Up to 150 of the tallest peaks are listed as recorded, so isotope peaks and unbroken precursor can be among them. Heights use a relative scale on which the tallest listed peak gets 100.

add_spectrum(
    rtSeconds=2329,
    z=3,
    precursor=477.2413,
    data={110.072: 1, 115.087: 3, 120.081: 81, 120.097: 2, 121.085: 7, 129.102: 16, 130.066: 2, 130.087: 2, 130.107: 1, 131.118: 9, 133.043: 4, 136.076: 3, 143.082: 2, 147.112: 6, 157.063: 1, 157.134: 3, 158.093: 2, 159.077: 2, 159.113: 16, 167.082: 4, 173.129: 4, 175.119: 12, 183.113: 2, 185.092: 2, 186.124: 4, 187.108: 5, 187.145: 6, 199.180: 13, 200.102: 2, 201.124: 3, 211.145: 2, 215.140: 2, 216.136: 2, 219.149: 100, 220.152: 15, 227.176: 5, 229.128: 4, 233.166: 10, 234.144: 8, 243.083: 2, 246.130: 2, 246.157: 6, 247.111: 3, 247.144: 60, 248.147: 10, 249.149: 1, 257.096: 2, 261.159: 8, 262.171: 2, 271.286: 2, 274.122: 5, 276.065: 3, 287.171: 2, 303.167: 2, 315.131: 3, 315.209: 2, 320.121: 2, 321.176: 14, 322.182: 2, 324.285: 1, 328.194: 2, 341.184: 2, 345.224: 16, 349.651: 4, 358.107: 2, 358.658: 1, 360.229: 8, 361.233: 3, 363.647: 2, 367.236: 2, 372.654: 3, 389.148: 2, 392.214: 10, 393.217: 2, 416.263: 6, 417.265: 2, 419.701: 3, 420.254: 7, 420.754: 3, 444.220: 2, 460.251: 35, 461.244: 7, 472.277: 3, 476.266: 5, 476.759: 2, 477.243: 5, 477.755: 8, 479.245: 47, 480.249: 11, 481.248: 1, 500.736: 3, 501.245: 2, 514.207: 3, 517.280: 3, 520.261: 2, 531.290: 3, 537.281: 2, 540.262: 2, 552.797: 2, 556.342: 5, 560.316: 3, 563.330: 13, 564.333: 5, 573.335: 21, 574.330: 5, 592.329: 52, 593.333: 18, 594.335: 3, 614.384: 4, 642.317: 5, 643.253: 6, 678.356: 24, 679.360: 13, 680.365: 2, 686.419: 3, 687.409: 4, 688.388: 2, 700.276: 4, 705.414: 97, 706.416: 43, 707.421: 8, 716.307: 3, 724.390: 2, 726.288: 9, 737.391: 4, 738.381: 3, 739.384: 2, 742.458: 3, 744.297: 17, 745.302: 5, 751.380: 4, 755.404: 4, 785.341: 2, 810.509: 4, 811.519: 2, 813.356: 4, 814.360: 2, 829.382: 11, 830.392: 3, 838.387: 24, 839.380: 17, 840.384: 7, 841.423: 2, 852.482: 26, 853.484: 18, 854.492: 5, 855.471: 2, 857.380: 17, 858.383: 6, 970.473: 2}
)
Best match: (pyro)-EMDRETLIDVAR
Match confidence: tentative, 45%
Observed mass: 1428.702 Da
Fragment matches:
mz,ion
175.119,y1+
246.157,y2+
345.224,y3+
460.251,y4+
573.335,y5+
287.171,y5++
686.419,y6+
243.083,b2+
358.107,b3+
514.207,b4+
643.253,b5+
744.297,b6+
372.654,b6++
857.380,b7+
970.473,b8+
158.093,y1-NH3+
229.128,y2-NH3+
328.194,y3-NH3+
726.288,b6-H2O+
363.647,b6-H2O++
716.307,a6+
829.382,a7+
477.243,precursor+++
745.302,b6+ iso1
830.392,a7+ iso1
858.383,b7+ iso1

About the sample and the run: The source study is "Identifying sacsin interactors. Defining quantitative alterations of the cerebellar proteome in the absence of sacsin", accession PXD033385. Organisms in this study: Homo sapiens and Mus musculus. Recorded for this sample: strain: C57BL/6; material: cerebellum; genotype: wild type; extract: whole tissue lysate (8 M urea); method: Orbitrap Exploris 480. Proteolysis: trypsin. How were the ions fragmented? By HCD.